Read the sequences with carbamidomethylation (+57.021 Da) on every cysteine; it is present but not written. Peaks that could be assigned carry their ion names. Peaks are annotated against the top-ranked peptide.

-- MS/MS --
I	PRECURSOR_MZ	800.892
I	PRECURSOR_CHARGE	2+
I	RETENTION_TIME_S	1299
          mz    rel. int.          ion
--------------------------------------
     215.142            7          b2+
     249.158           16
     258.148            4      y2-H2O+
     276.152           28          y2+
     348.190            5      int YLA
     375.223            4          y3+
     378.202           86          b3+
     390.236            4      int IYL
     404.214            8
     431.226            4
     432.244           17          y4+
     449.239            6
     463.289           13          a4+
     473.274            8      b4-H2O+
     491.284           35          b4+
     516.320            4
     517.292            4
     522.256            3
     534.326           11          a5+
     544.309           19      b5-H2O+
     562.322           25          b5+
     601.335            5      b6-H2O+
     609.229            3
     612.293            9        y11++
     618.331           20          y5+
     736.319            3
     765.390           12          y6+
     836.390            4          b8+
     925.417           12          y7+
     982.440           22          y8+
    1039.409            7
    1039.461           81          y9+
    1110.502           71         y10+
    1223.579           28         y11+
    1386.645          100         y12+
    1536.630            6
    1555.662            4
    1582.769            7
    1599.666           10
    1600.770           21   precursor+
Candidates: {"TIYLAGGCFWGVEK": "confident, 99%"}
Mods: only the fixed ones
Share of listed intensity explained: 89%
Cleavages seen: 11 of 13
Taxon: Akkermansia muciniphila
Order taken from the database: T1-I2, E13-K14

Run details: This one is from Akkermansia muciniphila ATCC BAA-835. Conditions of this sample: strain: ATCC BAA-835; treatment: monoculture; medium: BHI base medium; material: cell pellet; time: 24 h. Proteins were subjected to digestion with trypsin. Spectrometer: timsTOF Pro.